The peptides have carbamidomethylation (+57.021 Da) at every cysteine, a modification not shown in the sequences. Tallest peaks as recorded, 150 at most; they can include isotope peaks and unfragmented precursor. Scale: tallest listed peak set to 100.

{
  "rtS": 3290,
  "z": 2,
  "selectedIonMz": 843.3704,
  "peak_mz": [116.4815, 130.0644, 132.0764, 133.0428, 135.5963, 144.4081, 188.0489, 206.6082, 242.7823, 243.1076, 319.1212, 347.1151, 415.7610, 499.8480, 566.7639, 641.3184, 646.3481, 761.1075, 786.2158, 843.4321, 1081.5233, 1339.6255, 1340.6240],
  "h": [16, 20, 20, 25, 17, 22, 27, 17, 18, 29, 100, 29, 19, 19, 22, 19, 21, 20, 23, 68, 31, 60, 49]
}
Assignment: CWSGNSNAYETIQR, 60%
Observed mass: 1684.726 Da
Assignments: 646.3481 is y_5, 1081.5233 is y_9, 1339.6255 is y_12, 347.1151 is b_2, 133.0428 is a_1, 319.1212 is a_2, 1340.6240 is y_12 iso1

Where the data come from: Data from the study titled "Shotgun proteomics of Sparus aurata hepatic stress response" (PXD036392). Sample: Sparus aurata. Recorded for this sample: material: liver; trial: net handling; time: 45 days. The protease here was trypsin. The experiment used Q Exactive as its mass spectrometer.